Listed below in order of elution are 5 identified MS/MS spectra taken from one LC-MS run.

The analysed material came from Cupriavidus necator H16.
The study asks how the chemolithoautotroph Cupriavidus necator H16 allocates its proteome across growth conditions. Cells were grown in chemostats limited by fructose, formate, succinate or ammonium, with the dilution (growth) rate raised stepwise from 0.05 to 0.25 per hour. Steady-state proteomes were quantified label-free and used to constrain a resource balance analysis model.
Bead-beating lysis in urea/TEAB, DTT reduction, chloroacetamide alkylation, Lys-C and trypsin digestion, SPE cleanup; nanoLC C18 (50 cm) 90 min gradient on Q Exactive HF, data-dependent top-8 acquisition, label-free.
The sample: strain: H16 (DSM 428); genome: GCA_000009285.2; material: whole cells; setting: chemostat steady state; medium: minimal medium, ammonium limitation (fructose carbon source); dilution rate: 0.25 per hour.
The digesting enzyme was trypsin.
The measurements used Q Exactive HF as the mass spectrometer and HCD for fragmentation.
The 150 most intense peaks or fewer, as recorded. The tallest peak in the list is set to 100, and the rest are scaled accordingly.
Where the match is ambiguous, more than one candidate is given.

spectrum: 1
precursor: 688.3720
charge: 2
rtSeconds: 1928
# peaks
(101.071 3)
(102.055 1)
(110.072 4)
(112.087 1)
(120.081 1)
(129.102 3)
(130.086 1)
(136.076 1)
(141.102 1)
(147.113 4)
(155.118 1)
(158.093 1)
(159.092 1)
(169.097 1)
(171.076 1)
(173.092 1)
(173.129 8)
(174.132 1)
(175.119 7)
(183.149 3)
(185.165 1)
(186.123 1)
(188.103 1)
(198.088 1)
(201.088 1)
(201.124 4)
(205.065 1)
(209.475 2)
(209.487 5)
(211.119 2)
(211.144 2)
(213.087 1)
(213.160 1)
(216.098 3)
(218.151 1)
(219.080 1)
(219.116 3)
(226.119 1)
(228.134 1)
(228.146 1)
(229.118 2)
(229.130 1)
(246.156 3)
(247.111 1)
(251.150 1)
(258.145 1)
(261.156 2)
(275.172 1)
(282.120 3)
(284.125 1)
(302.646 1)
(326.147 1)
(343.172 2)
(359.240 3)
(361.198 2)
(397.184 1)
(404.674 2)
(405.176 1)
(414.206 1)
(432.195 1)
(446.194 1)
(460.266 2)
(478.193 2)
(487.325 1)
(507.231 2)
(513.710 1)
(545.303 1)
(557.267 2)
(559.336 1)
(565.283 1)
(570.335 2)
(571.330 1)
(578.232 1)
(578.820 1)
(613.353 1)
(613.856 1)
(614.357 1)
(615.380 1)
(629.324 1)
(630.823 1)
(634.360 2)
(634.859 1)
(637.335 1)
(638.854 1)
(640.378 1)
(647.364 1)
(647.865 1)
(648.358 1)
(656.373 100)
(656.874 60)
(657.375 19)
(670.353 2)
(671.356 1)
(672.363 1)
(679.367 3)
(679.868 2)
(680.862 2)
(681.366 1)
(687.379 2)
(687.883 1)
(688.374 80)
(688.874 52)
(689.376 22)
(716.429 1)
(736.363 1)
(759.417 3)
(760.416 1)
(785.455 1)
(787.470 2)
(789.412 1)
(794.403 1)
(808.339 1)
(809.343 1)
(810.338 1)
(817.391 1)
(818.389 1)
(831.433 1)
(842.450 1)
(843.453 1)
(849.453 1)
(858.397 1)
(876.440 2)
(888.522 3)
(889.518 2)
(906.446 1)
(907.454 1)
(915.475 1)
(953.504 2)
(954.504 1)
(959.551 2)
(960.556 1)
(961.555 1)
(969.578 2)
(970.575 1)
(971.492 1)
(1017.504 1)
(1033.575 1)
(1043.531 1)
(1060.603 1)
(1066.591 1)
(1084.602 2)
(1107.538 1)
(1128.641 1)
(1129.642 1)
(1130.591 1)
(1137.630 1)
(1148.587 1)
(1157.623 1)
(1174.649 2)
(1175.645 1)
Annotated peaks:
- 102.055: immonium E
- 112.087: immonium R-NH3
- 158.093: y1-NH3
- 175.119: y1
- 211.119: b2-NH3
- 228.146: b2
- 229.130: y2-NH3
- 246.156: y2
- 326.147: b3-NH3
- 343.172: b3
- 359.240: y3
- 397.184: b4-NH3
- 414.206: b4
- 640.378: b6
- 656.373: precursor-CH4SO²⁺
- 656.874: precursor-CH4SO²⁺ 13C
- 657.375: precursor-CH4SO²⁺ 13C2
- 672.363: y6-CH4SO
- 679.367: precursor-H2O²⁺
- 679.868: precursor-H2O²⁺ 13C
- 688.374: precursor²⁺
- 688.874: precursor²⁺ 13C
- 689.376: precursor²⁺ 13C2
- 736.363: y6
- 785.455: y7-CH4SO
- 831.433: y7-H2O
- 849.453: y7
- 953.504: b9-CH4SO
- 954.504: b9-CH4SO 13C
- 969.578: y9-CH4SO
- 970.575: y9-CH4SO 13C
- 1017.504: b9
- 1033.575: y9
- 1066.591: b10-CH4SO
- 1084.602: y10-CH4SO
- 1130.591: b10
- 1137.630: b11-CH4SO
Peptide: ARDALLTM[+15.9949]ELAR (90%)
Matched intensity: 72%
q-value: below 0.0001
Protein: Transcription termination/antitermination protein NusA (nusA, Q0K9B8)
Position in protein: 412-423
Organism: Cupriavidus necator

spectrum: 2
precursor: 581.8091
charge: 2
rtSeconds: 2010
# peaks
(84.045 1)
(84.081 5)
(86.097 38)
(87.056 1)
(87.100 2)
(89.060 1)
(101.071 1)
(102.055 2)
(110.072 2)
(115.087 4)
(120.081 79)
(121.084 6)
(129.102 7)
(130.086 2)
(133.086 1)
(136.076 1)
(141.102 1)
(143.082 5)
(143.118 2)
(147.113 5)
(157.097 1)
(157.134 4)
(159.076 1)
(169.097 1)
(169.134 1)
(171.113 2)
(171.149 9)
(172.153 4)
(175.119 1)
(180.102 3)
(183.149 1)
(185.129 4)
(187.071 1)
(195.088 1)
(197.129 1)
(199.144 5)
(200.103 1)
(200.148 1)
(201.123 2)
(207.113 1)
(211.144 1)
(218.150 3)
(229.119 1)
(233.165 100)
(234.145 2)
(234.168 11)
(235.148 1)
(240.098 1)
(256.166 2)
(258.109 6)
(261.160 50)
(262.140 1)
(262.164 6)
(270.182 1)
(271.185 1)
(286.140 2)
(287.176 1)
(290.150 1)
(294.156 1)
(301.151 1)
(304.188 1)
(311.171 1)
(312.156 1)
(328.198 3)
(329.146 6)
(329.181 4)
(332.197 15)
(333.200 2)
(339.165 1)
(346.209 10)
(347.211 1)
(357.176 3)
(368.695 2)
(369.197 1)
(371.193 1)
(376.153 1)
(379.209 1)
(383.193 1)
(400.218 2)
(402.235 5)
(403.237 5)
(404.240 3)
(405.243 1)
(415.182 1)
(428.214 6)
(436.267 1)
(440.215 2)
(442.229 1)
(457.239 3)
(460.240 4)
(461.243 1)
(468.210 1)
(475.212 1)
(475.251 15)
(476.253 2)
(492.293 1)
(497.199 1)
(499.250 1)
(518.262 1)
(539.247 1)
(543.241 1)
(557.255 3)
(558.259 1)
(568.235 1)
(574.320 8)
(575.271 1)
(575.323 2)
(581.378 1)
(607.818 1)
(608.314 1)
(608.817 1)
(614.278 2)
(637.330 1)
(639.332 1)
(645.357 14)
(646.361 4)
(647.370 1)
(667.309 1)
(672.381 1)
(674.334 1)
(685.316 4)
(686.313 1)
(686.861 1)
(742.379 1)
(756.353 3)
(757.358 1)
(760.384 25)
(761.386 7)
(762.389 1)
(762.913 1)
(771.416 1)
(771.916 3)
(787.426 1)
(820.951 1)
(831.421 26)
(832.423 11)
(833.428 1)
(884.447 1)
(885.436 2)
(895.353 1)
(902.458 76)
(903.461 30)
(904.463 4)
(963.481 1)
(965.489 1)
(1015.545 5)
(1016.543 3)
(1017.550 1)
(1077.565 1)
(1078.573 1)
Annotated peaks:
- 84.045: immonium E-H2O
- 84.081: immonium K-NH3
- 86.097: immonium L/I
- 87.100: immonium L/I 13C
- 101.071: immonium Q
- 102.055: immonium E
- 115.087: internal AA-CO
- 120.081: immonium F
- 121.084: immonium F 13C
- 129.102: y1-H2O
- 130.086: y1-NH3
- 143.082: internal AA
- 143.118: internal AV-CO
- 147.113: y1
- 157.134: internal LA-CO
- 159.076: internal AD-CO
- 171.113: internal AV
- 185.129: internal LA
- 187.071: internal AD
- 200.103: internal QA
- 201.123: y2-NH3
- 218.150: y2
- 229.119: internal VE
- 233.165: a2
- 234.168: a2 13C
- 240.098: internal EQ-H2O
- 256.166: internal LAA
- 258.109: internal EQ
- 261.160: b2
- 262.164: b2 13C
- 286.140: internal DAV
- 328.198: y3-H2O
- 329.146: internal EQA
- 329.181: y3-NH3
- 332.197: b3
- 333.200: b3 13C
- 339.165: internal VEQ-H2O
- 346.209: y3
- 347.211: y3 13C
- 357.176: internal VEQ
- 371.193: internal LAAD
- 415.182: internal DAVE
- 428.214: internal AVEQ
- 457.239: y4-H2O
- 475.251: y4
- 476.253: y4 13C
- 518.262: b5
- 574.320: y5
- 575.323: y5 13C
- 645.357: y6
- 646.361: y6 13C
- 647.370: y6 13C2
- 742.379: y7-H2O
- 760.384: y7
- 761.386: y7 13C
- 762.389: y7 13C2
- 831.421: y8
- 832.423: y8 13C
- 833.428: y8 13C2
- 884.447: y9-H2O
- 885.436: y9-NH3
- 902.458: y9
- 903.461: y9 13C
- 904.463: y9 13C2
- 1015.545: y10
- 1016.543: y10 13C
- 1017.550: y10 13C2
Peptide: FLAADAVEQAK (99%)
Matched intensity: 85%
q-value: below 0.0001
Protein: Transketolase, chromosomal (cbbTC, P21725)
Position in protein: 19-29
Organism: Cupriavidus necator

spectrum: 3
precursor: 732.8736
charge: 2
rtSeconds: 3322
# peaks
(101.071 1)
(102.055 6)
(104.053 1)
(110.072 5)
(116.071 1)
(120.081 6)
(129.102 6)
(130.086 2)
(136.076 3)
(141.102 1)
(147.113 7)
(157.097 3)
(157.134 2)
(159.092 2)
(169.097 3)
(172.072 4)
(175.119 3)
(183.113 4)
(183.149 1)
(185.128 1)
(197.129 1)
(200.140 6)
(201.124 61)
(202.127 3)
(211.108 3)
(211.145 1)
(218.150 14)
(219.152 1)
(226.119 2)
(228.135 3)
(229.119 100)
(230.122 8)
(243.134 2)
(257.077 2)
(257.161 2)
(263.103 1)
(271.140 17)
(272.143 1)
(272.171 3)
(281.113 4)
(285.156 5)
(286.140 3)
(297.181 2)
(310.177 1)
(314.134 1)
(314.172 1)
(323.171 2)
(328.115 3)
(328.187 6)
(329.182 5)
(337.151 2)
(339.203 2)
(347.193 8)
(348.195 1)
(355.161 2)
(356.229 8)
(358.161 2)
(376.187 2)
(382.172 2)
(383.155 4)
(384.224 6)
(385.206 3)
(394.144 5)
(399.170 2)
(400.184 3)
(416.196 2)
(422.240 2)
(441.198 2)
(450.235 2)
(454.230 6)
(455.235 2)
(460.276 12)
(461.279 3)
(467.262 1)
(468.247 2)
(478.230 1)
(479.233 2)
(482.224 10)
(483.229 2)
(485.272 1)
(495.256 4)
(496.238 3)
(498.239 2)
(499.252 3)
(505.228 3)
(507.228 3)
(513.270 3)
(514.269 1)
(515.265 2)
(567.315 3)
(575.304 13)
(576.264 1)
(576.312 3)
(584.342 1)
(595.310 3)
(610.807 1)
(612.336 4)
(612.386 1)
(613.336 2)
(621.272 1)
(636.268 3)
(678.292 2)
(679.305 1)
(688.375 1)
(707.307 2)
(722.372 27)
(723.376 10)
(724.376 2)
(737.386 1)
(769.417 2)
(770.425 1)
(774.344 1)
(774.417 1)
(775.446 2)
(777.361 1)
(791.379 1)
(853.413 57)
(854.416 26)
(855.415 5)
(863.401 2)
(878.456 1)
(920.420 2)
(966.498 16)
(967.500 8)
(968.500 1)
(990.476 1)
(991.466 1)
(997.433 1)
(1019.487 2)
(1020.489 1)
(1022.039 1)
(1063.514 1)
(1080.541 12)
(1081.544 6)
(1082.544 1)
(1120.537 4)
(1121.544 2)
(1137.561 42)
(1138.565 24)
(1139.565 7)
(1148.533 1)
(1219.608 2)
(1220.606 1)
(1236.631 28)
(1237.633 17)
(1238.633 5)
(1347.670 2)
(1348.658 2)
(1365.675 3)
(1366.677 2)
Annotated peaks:
- 102.055: immonium E
- 104.053: immonium M
- 120.081: immonium F
- 129.102: y1-H2O
- 130.086: y1-NH3
- 147.113: y1
- 157.097: internal VG
- 172.072: internal GN
- 200.140: y2-H2O
- 201.124: a2
- 202.127: a2 13C
- 211.108: b2-H2O
- 218.150: y2
- 219.152: y2 13C
- 228.135: internal NI
- 229.119: b2
- 230.122: b2 13C
- 243.134: internal LE
- 263.103: internal FD
- 271.140: internal VGN
- 272.143: internal VGN 13C
- 285.156: internal GNI
- 286.140: internal EVG
- 310.177: b3-H2O
- 314.172: internal LEA
- 328.187: b3
- 329.182: y3-H2O
- 347.193: y3
- 348.195: y3 13C
- 358.161: internal DLE
- 376.187: internal FDL
- 384.224: internal VGNI
- 385.206: b4
- 394.144: internal MFD
- 400.184: internal EVGN
- 416.196: internal GNIM
- 460.276: y4
- 461.279: y4 13C
- 482.224: b5-NH3
- 483.229: b5-NH3 13C
- 499.252: b5
- 505.228: internal FDLE
- 507.228: internal IMFD
- 575.304: y5
- 576.312: y5 13C
- 584.342: a6
- 595.310: b6-NH3
- 612.336: b6
- 613.336: b6 13C
- 722.372: y6
- 723.376: y6 13C
- 724.376: y6 13C2
- 853.413: y7
- 854.416: y7 13C
- 855.415: y7 13C2
- 966.498: y8
- 967.500: y8 13C
- 968.500: y8 13C2
- 1063.514: y9-NH3
- 1080.541: y9
- 1081.544: y9 13C
- 1082.544: y9 13C2
- 1120.537: y10-NH3
- 1121.544: y10-NH3 13C
- 1137.561: y10
- 1138.565: y10 13C
- 1139.565: y10 13C2
- 1219.608: y11-NH3
- 1220.606: y11-NH3 13C
- 1236.631: y11
- 1237.633: y11 13C
- 1238.633: y11 13C2
- 1347.670: y12-H2O
- 1348.658: y12-NH3
- 1365.675: y12
- 1366.677: y12 13C
Peptide: VEVGNIMFDLEAK (99%)
Matched intensity: 83%
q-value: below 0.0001
Protein: Polyribonucleotide nucleotidyltransferase (pnp, Q0KCT4)
Position in protein: 293-305
Organism: Cupriavidus necator

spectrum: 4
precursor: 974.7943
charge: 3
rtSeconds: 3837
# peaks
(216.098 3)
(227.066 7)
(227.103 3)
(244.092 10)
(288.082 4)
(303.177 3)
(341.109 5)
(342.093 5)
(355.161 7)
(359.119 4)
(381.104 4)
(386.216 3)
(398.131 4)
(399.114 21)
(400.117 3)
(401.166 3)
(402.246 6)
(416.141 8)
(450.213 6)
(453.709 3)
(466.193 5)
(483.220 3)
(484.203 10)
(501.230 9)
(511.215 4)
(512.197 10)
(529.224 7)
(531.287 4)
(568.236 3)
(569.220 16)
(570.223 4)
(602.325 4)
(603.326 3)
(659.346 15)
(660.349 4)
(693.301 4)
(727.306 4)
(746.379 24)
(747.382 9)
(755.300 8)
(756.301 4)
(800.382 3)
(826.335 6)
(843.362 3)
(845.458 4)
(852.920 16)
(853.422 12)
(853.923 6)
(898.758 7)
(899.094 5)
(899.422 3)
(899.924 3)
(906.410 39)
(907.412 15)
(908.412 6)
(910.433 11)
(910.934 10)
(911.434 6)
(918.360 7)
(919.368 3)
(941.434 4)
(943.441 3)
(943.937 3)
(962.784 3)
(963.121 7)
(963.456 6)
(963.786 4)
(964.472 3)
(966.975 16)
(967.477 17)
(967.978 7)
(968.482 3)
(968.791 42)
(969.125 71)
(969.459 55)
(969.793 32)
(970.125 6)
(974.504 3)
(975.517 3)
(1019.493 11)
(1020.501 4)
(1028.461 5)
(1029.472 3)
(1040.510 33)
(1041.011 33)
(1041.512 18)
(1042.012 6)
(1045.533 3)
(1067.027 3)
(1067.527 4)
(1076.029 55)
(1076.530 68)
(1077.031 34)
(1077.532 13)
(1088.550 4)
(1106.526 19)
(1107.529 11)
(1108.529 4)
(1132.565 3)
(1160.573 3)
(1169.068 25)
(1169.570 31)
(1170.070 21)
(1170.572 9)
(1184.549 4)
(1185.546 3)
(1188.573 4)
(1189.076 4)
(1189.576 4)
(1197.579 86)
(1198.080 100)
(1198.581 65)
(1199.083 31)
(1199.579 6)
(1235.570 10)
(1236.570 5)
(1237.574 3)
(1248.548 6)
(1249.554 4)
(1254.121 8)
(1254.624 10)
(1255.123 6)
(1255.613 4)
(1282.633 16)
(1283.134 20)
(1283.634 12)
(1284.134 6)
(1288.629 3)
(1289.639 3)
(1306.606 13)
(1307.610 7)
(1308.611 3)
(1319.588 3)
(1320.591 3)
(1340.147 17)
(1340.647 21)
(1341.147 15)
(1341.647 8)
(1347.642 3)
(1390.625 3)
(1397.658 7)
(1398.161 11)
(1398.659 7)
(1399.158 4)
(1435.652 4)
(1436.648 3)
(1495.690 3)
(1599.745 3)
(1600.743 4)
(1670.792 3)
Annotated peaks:
- 216.098: a2
- 227.066: b2-NH3
- 244.092: b2
- 288.082: internal DDG
- 303.177: y2
- 341.109: b3-H2O
- 342.093: b3-NH3
- 359.119: b3
- 398.131: b4-H2O
- 399.114: b4-NH3
- 400.117: b4-NH3 13C
- 401.166: internal DDGL
- 402.246: y3
- 416.141: b4
- 453.709: y8²⁺
- 501.230: a5
- 511.215: b5-H2O
- 512.197: b5-NH3
- 529.224: b5
- 531.287: y4
- 568.236: b6-H2O
- 569.220: b6-NH3
- 570.223: b6-NH3 13C
- 602.325: y5
- 603.326: y5 13C
- 659.346: y6
- 660.349: y6 13C
- 746.379: y7
- 747.382: y7 13C
- 755.300: b7-NH3
- 756.301: b7-NH3 13C
- 800.382: b14-NH3²⁺
- 826.335: b8-NH3
- 843.362: b8
- 852.920: y15²⁺
- 853.422: y15²⁺ 13C
- 853.923: y15²⁺ 13C2
- 906.410: y8
- 907.412: y8 13C
- 908.412: y8 13C2
- 910.433: y16²⁺
- 910.934: y16²⁺ 13C
- 911.434: y16²⁺ 13C2
- 943.441: b17-H2O²⁺
- 943.937: b17-H2O²⁺ 13C
- 966.975: y17²⁺
- 967.477: y17²⁺ 13C
- 967.978: y17²⁺ 13C2
- 968.482: y17²⁺ 13C3
- 968.791: precursor-H2O³⁺
- 969.125: precursor-H2O³⁺ 13C
- 969.459: precursor-H2O³⁺ 13C2
- 969.793: precursor-H2O³⁺ 13C3
- 1019.493: y9
- 1020.501: y9 13C
- 1040.510: y18²⁺
- 1041.011: y18²⁺ 13C
- 1041.512: y18²⁺ 13C2
- 1042.012: y18²⁺ 13C3
- 1067.027: y19-H2O²⁺
- 1067.527: y19-H2O²⁺ 13C
- 1076.029: y19²⁺
- 1076.530: y19²⁺ 13C
- 1077.031: y19²⁺ 13C2
- 1077.532: y19²⁺ 13C3
- 1106.526: y10
- 1107.529: y10 13C
- 1108.529: y10 13C2
- 1169.068: y20²⁺
- 1169.570: y20²⁺ 13C
- 1170.070: y20²⁺ 13C2
- 1170.572: y20²⁺ 13C3
- 1188.573: y21-H2O²⁺
- 1189.076: y21-H2O²⁺ 13C
- 1189.576: y21-H2O²⁺ 13C2
- 1197.579: y21²⁺
- 1198.080: y21²⁺ 13C
- 1198.581: y21²⁺ 13C2
- 1199.083: y21²⁺ 13C3
- 1235.570: y11
- 1236.570: y11 13C
- 1237.574: y11 13C2
- 1254.121: y22²⁺
- 1254.624: y22²⁺ 13C
- 1255.123: y22²⁺ 13C2
- 1282.633: y23²⁺
- 1283.134: y23²⁺ 13C
- 1283.634: y23²⁺ 13C2
- 1284.134: y23²⁺ 13C3
- 1306.606: y12
- 1307.610: y12 13C
- 1308.611: y12 13C2
- 1340.147: y24²⁺
- 1340.647: y24²⁺ 13C
- 1341.147: y24²⁺ 13C2
- 1341.647: y24²⁺ 13C3
- 1397.658: y25²⁺
- 1398.161: y25²⁺ 13C
- 1398.659: y25²⁺ 13C2
- 1399.158: y25²⁺ 13C3
- 1435.652: y13
- 1436.648: y13 13C
- 1599.745: b14-NH3
- 1600.743: b14-NH3 13C
- 1670.792: b15-NH3
Peptide: QDDGLGWAFIDRLEAESLC[+57.0215]SGAEVQR (99%)
Matched intensity: 89%
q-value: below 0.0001
Protein: Hydrogenase maturation protease (hoxW, Q79IP0)
Position in protein: 31-56
Organism: Cupriavidus necator

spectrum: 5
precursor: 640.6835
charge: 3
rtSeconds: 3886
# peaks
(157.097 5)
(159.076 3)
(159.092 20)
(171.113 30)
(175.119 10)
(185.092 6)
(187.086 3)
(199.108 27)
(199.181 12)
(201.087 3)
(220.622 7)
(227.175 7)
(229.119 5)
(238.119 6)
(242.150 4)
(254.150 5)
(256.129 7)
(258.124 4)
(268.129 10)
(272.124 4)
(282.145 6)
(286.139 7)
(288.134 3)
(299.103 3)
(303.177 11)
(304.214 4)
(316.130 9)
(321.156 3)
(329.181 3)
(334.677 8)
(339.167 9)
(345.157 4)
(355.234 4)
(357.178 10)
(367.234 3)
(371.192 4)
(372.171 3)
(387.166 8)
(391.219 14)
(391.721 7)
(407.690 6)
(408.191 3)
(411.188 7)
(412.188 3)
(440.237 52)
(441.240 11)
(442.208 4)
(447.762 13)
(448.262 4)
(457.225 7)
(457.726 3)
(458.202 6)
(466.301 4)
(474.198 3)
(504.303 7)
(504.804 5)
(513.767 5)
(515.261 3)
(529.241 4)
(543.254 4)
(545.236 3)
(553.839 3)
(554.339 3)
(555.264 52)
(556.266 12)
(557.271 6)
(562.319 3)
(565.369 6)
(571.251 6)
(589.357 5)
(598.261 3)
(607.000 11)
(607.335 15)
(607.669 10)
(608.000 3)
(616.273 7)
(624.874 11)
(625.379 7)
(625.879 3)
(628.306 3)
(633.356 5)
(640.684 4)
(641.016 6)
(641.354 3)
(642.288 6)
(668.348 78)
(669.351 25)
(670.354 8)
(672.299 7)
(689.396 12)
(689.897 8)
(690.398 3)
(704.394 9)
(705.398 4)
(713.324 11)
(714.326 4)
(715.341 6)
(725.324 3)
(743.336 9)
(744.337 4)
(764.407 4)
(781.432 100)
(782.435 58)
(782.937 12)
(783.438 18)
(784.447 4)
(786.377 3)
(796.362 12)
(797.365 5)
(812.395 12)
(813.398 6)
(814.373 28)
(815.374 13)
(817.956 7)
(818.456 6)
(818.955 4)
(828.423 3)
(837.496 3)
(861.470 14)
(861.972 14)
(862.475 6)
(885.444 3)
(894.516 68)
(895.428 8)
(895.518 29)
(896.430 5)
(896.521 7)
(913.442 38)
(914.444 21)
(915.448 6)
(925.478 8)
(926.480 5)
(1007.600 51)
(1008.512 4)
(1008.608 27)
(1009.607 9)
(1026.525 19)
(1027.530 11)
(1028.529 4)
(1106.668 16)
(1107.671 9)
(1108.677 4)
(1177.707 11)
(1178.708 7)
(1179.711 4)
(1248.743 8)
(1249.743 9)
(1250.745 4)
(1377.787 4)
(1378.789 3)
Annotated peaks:
- 157.097: internal PS-CO
- 159.076: internal SA
- 159.092: immonium W
- 171.113: a2
- 175.119: y1
- 185.092: internal PS
- 199.108: b2
- 199.181: internal LI-CO
- 201.087: internal EA
- 220.622: y3²⁺
- 227.175: internal LI
- 229.119: internal ID
- 238.119: internal PSA-H2O
- 242.150: internal AAV
- 256.129: internal PSA
- 258.124: internal AW
- 268.129: b3-H2O
- 272.124: internal EAA
- 286.139: b3
- 288.134: internal WE-CO
- 303.177: y2
- 316.130: internal WE
- 329.181: a4
- 334.677: y5²⁺
- 339.167: b4-H2O
- 345.157: internal SAW
- 355.234: internal AAVL
- 357.178: b4
- 371.192: internal EAAV
- 387.166: internal AWE
- 391.219: y6²⁺
- 391.721: y6²⁺ 13C
- 440.237: y3
- 441.240: y3 13C
- 442.208: internal PSAW
- 447.762: y7²⁺
- 448.262: y7²⁺ 13C
- 458.202: internal AWEA
- 474.198: internal SAWE
- 504.303: y8²⁺
- 504.804: y8²⁺ 13C
- 515.261: a5
- 543.254: b5
- 553.839: y9²⁺
- 554.339: y9²⁺ 13C
- 555.264: y4
- 556.266: y4 13C
- 557.271: y4 13C2
- 571.251: internal PSAWE
- 589.357: y10²⁺
- 607.000: y16³⁺
- 607.335: y16³⁺ 13C
- 607.669: y16³⁺ 13C2
- 608.000: y16³⁺ 13C3
- 624.874: y11²⁺
- 625.379: y11²⁺ 13C
- 625.879: y11²⁺ 13C2
- 640.684: precursor³⁺
- 641.016: precursor³⁺ 13C
- 641.354: precursor³⁺ 13C2
- 642.288: internal PSAWEA
- 668.348: y5
- 669.351: y5 13C
- 670.354: y5 13C2
- 672.299: b6
- 689.396: y12²⁺
- 689.897: y12²⁺ 13C
- 690.398: y12²⁺ 13C2
- 715.341: a7
- 725.324: b7-H2O
- 743.336: b7
- 744.337: b7 13C
- 764.407: y6-NH3
- 781.432: y6
- 782.435: y6 13C
- 783.438: y6 13C2
- 784.447: y6 13C3
- 786.377: a8
- 796.362: b8-H2O
- 797.365: b8-H2O 13C
- 814.373: b8
- 815.374: b8 13C
- 817.956: y14²⁺
- 818.456: y14²⁺ 13C
- 818.955: y14²⁺ 13C2
- 861.470: y15²⁺
- 861.972: y15²⁺ 13C
- 862.475: y15²⁺ 13C2
- 885.444: a9
- 894.516: y7
- 895.428: b9-H2O
- 895.518: y7 13C
- 896.430: b9-H2O 13C
- 896.521: y7 13C2
- 913.442: b9
- 914.444: b9 13C
- 915.448: b9 13C2
- 1007.600: y8
- 1008.512: b10-H2O
- 1008.608: y8 13C
- 1009.607: y8 13C2
- 1026.525: b10
- 1027.530: b10 13C
- 1028.529: b10 13C2
- 1106.668: y9
- 1107.671: y9 13C
- 1108.677: y9 13C2
- 1177.707: y10
- 1178.708: y10 13C
- 1179.711: y10 13C2
- 1248.743: y11
- 1249.743: y11 13C
- 1250.745: y11 13C2
- 1377.787: y12
- 1378.789: y12 13C
Peptide: TPSAWEAAVLILIDHQR (95%)
Matched intensity: 89%
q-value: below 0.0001
Protein: Amidase related to nicotinamidase,Isochorismatase family (H16_A2496, Q0K8T7)
Position in protein: 16-32
Organism: Cupriavidus necator